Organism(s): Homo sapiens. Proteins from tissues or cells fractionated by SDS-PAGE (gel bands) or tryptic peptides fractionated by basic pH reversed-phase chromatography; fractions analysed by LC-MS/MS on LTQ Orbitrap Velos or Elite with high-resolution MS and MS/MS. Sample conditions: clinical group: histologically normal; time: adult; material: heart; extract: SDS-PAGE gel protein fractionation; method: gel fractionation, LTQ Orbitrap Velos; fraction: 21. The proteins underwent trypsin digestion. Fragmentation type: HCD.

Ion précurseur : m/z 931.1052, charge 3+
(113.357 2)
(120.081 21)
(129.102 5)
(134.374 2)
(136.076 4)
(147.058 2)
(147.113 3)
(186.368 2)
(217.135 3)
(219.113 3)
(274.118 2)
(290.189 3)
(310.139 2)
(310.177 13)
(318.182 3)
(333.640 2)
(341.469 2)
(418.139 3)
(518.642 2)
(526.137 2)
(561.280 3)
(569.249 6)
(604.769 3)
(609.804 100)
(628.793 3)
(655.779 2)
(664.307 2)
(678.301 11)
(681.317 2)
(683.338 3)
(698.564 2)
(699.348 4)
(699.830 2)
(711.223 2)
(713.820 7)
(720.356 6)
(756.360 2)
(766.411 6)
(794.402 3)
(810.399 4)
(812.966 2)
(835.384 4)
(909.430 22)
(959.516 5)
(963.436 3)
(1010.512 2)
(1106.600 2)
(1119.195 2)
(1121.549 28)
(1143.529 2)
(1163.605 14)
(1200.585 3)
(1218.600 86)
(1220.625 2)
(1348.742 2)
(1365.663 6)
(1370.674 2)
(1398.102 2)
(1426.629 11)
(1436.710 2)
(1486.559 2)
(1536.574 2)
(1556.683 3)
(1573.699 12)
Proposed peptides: {"(carb)-FSKEEVDQMFAAFPPDVTGNLDYK": "90%"}
Calculated mass: 2790.2847 Da
Precursor error: +3.2 ppm
Source protein: Myosin regulatory light chain 2, ventricular/cardiac muscle isoform (MYL2, P10916)
Position in protein: 130-153
Species: Homo sapiens
Observed mass: 2790.294 Da
Stretches of unproven order: F1-M9, F10-A11, P15-V17, T18-D22
Fragment ions: 609.804 y11^2+, 1218.600 y11, 1121.549 y10, 120.081 Imm-F, 310.177 y2, 1573.699 b13, 678.301 b11^2+, 1426.629 b12, 713.820 b12^2+, 1365.663 y12, 569.249 b9^2+, 129.102 y1-H2O, 136.076 Imm-Y, 810.399 y7, 1556.683 b13-NH3, 561.280 y10^2+, 683.338 y12^2+, 1200.585 y11-H2O, 147.113 y1, 219.113 int FA, 1436.710 y13, 310.139 int PPD